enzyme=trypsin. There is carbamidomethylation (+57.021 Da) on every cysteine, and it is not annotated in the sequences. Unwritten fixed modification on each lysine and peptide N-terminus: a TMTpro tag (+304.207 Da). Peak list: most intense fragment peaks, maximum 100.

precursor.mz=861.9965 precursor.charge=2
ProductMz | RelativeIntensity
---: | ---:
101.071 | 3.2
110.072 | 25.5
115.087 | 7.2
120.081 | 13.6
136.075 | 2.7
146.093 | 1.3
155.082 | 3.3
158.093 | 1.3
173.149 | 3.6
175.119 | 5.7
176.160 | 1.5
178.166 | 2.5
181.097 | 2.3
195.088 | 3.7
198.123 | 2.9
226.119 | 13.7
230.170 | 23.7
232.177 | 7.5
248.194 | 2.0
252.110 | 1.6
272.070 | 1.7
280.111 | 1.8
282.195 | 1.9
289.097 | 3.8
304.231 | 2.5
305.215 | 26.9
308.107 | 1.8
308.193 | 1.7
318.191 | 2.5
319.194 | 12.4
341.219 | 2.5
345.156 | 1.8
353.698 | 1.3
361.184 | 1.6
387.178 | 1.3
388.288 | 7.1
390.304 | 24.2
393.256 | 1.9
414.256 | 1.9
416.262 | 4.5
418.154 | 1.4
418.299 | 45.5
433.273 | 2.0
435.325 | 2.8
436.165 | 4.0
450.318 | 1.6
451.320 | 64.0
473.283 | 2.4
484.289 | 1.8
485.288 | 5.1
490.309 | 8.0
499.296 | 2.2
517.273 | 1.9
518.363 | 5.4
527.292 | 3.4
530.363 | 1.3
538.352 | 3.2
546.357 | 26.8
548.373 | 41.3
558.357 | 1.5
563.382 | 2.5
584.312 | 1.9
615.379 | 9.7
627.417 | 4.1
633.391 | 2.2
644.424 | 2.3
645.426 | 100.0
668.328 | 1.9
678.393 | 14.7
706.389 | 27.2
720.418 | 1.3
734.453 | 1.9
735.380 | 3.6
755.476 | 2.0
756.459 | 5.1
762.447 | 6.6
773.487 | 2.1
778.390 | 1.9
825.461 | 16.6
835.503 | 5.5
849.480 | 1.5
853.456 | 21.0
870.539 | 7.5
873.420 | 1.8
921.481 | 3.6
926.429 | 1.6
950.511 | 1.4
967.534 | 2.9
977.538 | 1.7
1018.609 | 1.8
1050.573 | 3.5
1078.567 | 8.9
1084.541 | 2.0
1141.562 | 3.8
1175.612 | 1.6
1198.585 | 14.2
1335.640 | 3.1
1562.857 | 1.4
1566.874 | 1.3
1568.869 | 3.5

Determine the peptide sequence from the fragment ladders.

The precursor ion at m/z 861.9965 carries charge 2+, so its neutral mass is 1721.978 Da.

Take water plus a proton (19.018) as the start and read the y series from the C-terminus:
y1 451.320: +432.302 = K(+304.21)
y2 548.373: +97.053 = P
y3 645.426: +97.053 = P
y4 773.487: +128.061 = Q
y5 870.539: +97.052 = P
The gap from the last y ion to the whole peptide (MH+) is 852.45, which corresponds to a gap of unknown composition

b-ion series, N-terminus onward, starting at 1.007 (a proton):
b1 418.299: +417.292 = L/I with the terminal +304.21
b2 546.357: +128.058 = Q
b3 706.389: +160.032 = C(+57.02)
b4 853.456: +147.067 = F
b5 950.511: +97.055 = P
b6 1078.567: +128.056 = Q
b7 1175.612: +97.045 = P
Last b ion to MH+ minus water: 529.36 = a gap that fits K(+304.21) + P (order open)

Peptide matched to the spectrum: LQCFPQPPK, computed mass 1721.978 Da. The ladders do not distinguish L from I.

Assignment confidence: firm
Fragment annotation: y1 (451.320); y2 (548.373); y3 (645.426); y4 (773.487); y5 (870.539); b1 (418.299); b2 (546.357); b3 (706.389); b4 (853.456); b5 (950.511); b6 (1078.567); b7 (1175.612); y2-H2O (530.363); y3-H2O (627.417); y4-H2O (755.476); y4-NH3 (756.459); a1 (390.304); a2 (518.363); a3 (678.393); a4 (825.461); a6 (1050.573); int. PQ-CO (198.123); int. PQ (226.119); int. CF-CO (280.111); int. QC (289.097); int. CF (308.107); int. QCF (436.165); Imm-Q (101.071); Imm-F (120.081); tag ion (305.215)